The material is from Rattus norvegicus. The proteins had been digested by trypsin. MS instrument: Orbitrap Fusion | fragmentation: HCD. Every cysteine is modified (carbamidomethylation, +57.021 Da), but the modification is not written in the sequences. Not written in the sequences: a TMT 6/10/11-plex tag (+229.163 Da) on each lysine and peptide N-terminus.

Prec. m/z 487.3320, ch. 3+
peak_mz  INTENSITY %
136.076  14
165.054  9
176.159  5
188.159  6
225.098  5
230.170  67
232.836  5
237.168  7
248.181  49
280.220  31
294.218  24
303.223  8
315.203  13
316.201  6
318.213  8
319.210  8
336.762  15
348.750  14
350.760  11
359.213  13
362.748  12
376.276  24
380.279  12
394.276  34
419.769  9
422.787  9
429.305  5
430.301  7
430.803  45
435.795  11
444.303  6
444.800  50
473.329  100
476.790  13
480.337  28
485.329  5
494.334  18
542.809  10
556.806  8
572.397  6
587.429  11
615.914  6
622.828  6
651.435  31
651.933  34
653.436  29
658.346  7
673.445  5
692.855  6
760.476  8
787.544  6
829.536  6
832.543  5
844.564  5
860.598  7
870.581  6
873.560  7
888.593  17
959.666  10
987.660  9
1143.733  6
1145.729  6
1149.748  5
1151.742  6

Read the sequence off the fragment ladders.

Neutral precursor mass: 1458.974 Da, from m/z 487.3320 at charge 3+.

y ladder as read from the C-terminus, with water plus a proton (19.018) as the base:
y1 376.276: +357.258 = K(+229.16)
y2 473.329: +97.053 = P
y3 572.397: +99.068 = V
y4 673.445: +101.048 = T
y5 760.476: +87.031 = S
y6 873.560: +113.084 = L/I
The gap from the last y ion to the whole peptide (MH+) is 586.42, which corresponds to K(+229.16) with the terminal +229.16

Starting from a proton (1.007), the b series reads from the N-terminus:
b1 587.429: +586.422 = K(+229.16) with the terminal +229.16
b3 787.544: +200.115 = a mass that would fit L/I + S, or T + V
b4 888.593: +101.049 = T
b5 987.660: +99.067 = V
From the last b ion to the whole peptide (MH+, less water): 454.31 = a mass that would fit K(+229.16) + P

The spectrum matches KLSTVPK, whose calculated mass is 1458.974 Da. The ladders do not distinguish L from I.

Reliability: 0.99
Fragment ions: whole tag = 230.170 | y2++ = 237.168 | b1++ = 294.218 | b2++ = 350.760 | y1 = 376.276 | b3++ = 394.276 | b4-H2O++ = 435.795 | b4++ = 444.800 | y2 = 473.329 | b5-H2O++ = 485.329 | b5++ = 494.334 | y3 = 572.397 | b1 = 587.429 | y4 = 673.445 | y5 = 760.476 | b3 = 787.544 | a4 = 860.598 | b4-H2O = 870.581 | y6 = 873.560 | b4 = 888.593 | a5 = 959.666 | b5 = 987.660